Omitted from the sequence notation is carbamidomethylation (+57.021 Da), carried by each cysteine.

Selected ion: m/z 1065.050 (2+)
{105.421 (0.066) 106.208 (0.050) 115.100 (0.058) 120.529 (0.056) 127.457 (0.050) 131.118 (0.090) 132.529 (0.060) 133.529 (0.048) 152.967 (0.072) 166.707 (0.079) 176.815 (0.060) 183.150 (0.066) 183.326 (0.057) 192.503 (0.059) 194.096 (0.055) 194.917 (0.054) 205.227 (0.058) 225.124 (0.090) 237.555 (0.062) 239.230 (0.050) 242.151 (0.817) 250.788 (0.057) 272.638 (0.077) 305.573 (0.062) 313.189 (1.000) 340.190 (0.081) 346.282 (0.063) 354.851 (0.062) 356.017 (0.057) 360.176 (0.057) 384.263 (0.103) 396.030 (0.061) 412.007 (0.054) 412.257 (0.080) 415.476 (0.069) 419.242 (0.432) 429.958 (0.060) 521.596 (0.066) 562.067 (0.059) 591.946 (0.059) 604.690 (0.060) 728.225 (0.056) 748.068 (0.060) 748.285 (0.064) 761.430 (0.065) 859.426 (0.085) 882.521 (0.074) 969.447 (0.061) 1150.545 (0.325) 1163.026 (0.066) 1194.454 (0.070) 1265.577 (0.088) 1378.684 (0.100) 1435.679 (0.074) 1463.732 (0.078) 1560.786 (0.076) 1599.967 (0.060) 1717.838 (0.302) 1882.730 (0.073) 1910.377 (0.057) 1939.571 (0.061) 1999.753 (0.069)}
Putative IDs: {"LQAVPLEIDGSEETLDFPR": 0.90}
Chemical formula: C94H149N23O33 | Calculated mass: 2128.0688 Da | Explained intensity: 51% | Bonds covered: 6 of 18 | Protein's organism: Homo sapiens
Ion assignments:
m/z 225.124: b2-NH3
m/z 242.151: b2
m/z 313.189: b3
m/z 340.190: int(PLE)
m/z 384.263: a4
m/z 412.257: b4
m/z 419.242: y3
m/z 859.426: y15^2+
m/z 1150.545: y10
m/z 1265.577: y11
m/z 1717.838: y15

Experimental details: Sample species: Homo sapiens. Conditions of this sample: clinical group: histologically normal; time: adult; material: liver; extract: basic reversed-phase peptide fractionation; method: basic reversed-phase fractionation, LTQ Orbitrap Velos; fraction: 06. Fragmented by HCD.